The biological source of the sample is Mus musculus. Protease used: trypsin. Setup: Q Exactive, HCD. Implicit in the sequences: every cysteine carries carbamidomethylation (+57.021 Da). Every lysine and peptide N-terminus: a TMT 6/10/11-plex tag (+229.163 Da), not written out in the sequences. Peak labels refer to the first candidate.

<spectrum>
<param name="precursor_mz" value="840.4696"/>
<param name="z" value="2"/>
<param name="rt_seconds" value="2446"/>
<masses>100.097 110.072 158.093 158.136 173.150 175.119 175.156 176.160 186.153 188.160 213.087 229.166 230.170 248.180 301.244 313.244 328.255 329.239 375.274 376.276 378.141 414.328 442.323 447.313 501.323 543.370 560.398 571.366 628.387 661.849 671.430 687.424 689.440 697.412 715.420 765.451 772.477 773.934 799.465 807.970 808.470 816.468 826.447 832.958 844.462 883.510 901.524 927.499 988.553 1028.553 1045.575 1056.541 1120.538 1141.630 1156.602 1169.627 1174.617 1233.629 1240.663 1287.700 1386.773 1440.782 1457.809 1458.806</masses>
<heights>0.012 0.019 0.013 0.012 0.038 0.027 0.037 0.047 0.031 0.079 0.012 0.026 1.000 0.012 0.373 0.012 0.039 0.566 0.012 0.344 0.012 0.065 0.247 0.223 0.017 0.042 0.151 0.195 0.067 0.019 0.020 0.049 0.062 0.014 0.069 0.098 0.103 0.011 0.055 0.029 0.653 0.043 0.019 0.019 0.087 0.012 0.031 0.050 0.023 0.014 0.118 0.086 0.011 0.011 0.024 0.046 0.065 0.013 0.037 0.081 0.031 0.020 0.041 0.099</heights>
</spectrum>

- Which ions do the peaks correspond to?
  y1 +K 376.276; y2 +A 447.313; y3 +L 560.398; y4 +E 689.440; b1 +V 329.239; b2 +I 442.323; b3 +E 571.366; b4 +G 628.387; b5 +S 715.420; b6 +E 844.462; b8 +M[Oxidation]E 1120.538; b9 +L 1233.629; y4-18 671.430; y5-64 772.477; y6-64 901.524; y7-64 988.553; y8-64 1045.575; y9-64 1174.617; y10-64 1287.700; b5-18 697.412; b6-18 826.447; b7-64 927.499; b8-64 1056.541; b9-64 1169.627; b10-64 1240.663; a1 301.244; a2 414.328; a3 543.370; a5 687.424; a6 816.468; prec-64^2+ 808.470; whole tag 230.170

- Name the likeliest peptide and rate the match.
    VIEGSEM[Oxidation]ELAK 99%

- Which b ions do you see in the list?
  b1, b2, b3, b4, b5, b6, b8 and b9.

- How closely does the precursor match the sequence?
  Against the calculated m/z of 840.4681, the error is +1.7 ppm.